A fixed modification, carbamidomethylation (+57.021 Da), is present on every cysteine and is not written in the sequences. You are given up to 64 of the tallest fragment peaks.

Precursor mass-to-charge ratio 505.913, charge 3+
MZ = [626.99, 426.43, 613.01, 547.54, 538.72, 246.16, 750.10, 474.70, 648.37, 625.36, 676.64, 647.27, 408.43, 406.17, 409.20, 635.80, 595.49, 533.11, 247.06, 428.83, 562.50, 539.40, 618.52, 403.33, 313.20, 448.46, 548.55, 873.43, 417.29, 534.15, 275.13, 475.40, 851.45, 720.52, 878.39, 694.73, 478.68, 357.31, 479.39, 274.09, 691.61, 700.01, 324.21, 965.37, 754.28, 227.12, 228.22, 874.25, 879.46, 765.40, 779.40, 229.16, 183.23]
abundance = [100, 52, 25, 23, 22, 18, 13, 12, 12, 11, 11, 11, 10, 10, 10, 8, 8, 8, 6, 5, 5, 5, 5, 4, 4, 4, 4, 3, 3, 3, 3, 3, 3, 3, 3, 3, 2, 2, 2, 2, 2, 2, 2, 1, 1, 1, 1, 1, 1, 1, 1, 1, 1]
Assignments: y2+ +VK = 246.16, y5+ +HIE = 625.36, y5++ = 313.20, y7+ +PE = 851.45, y7++ = 426.43, y9++ +QN = 547.54, y10++ +M = 613.01, b10++ = 635.80, y3-H2O+ = 357.31, y7-H2O++ = 417.29, b2-H2O+ = 274.09, b2-NH3+ = 275.13, b3-NH3+ = 406.17, b5-H2O+ = 647.27, b5-NH3+ = 648.37, b7-H2O+ = 873.43, b10-H2O++ = 626.99, y8-NH3++ or y8-H2O++ = 474.70, y9-H2O++ or y9-NH3++ = 538.72, b7-H2O+ isotope = 874.25
Assignment: QYMQNPEHIEVK (confidence 0.99)
Modifications: none
Chemical formula: C66H102N18O21S
Explained intensity: 71%
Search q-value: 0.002
Protein: ATP-dependent RNA helicase DbpA (dbpA, P42305)
Position in protein: 195-206
Stretches of unproven order: Q1-Y2, Q4-N5, P6-E7, H8-E10, V11-K12

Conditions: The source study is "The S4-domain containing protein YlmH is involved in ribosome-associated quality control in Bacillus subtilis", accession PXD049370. Sample organism: Bacillus subtilis subsp. subtilis str. 168. The peptides result from digestion with trypsin. The measurements were made on Q Exactive Plus. MS2 resolution: low (0.5 m/z tolerance).